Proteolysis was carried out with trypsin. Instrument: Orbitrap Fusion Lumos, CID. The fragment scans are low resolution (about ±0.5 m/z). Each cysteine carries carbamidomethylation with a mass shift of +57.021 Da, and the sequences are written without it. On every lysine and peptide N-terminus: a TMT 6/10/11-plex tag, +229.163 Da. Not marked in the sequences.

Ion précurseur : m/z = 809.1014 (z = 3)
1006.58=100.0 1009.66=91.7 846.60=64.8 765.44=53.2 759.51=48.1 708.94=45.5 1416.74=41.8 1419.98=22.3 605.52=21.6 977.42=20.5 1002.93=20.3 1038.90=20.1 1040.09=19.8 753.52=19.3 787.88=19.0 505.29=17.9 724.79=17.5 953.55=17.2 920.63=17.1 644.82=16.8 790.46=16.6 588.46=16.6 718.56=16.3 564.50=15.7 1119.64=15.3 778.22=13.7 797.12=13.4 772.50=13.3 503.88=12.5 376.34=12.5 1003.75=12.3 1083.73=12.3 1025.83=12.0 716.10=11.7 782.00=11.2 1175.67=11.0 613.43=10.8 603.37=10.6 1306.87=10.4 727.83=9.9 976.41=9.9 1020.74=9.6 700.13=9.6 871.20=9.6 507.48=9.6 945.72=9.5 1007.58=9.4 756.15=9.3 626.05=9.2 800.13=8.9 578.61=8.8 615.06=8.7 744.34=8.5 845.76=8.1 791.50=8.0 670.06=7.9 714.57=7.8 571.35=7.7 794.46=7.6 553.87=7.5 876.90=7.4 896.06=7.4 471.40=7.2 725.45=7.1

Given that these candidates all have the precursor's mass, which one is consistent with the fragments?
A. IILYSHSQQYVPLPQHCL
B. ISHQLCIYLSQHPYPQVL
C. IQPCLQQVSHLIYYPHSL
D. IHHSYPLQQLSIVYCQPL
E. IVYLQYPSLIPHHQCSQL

Choice E, IVYLQYPSLIPHHQCSQL.

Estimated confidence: confident, 99%
Assigned peaks: y_8²⁺ 503.88, b_7²⁺ 553.87, b_3 605.52, y_12-H2O²⁺ 700.13, y_12²⁺ 708.94, b_4 718.56, b_17³⁺ 765.44, y_6 772.50, y_13²⁺ 790.46, b_5 846.60, b_13²⁺ 896.06, y_8 1006.58, y_8+i 1007.58, b_6 1009.66, b_16²⁺ 1083.73, y_9 1119.64, b_8-H2O 1175.67, b_9 1306.87, y_12 1416.74, b_10 1419.98